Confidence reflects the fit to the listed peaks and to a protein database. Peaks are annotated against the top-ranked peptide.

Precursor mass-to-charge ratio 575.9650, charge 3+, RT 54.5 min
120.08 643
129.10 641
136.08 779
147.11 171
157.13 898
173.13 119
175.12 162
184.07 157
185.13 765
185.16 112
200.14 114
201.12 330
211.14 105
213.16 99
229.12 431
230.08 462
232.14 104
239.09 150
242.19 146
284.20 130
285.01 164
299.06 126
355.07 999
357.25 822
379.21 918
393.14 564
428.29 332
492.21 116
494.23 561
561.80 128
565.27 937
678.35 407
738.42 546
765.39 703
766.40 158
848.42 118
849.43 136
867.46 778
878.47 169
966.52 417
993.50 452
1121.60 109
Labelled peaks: y1 175.12, y2 232.14, y3 379.21, y4 494.23, y5 565.27, y6 678.35, y7 765.39, y8 878.47, y9 993.50, y10 1121.60, b2 230.08, b3 393.14, b4 492.21, b7 848.42, int IS-CO 173.13, int VI-CO 185.16, int IS 201.12, int VI 213.16, int DI 229.12, int IK 242.19, immonium F 120.08, immonium Y 136.08
Proposed peptide: NDYVIKDISLADFGR
Reliability: very strong, 99%
Mods: none; Formula: C77H120N20O25; Theoretical neutral mass: 1724.8733 Da; Precursor error: -0.1 ppm; Backbone bonds with an ion: 13 of 14; Neutral mass: 1724.873 Da; Residues the ladder does not order: N1-D2
Another precursor seems to contribute: ALVEYFAPLK, 2+, precursor 575.83. Ions: y1 147.11, b2 185.13, b3 284.20, y3 357.25, y4 428.29, y6 738.42, y7 867.46, y8 966.52

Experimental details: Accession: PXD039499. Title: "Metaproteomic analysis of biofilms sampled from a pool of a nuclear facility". Bead-beating extraction, short SDS-PAGE band, reduction and alkylation, trypsin digestion; nanoLC on C18, 60 min gradient, Q Exactive HF data-dependent top20. The proteins were cleaved with trypsin. Measured on Q Exactive HF.